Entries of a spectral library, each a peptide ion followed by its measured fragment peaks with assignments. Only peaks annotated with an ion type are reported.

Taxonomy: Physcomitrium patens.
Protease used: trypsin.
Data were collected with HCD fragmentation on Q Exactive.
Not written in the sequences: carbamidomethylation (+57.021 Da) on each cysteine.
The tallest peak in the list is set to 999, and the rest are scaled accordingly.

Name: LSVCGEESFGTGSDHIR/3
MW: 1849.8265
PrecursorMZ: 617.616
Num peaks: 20
120.081 712 imm F
133.043 342 imm C(cam)
173.128 330 a(2)
175.119 375 y(1)
183.112 151 b(2)-H2O
201.123 280 b(2)
282.181 273 b(3)-H2O
347.100 252 CGE internal
425.261 436 y(3)
476.143 140 CGEE internal
594.269 132 y(11)-H2O++
684.341 612 y(6)
767.320 201 y(14)-H2O++
776.325 210 y(14)++
785.384 205 y(7)
824.392 152 y(8)-H2O
842.413 999 y(8)
860.874 144 y(16)-NH3++
989.485 152 y(9)
1076.502 364 y(10)
Assignment confidence: 0.99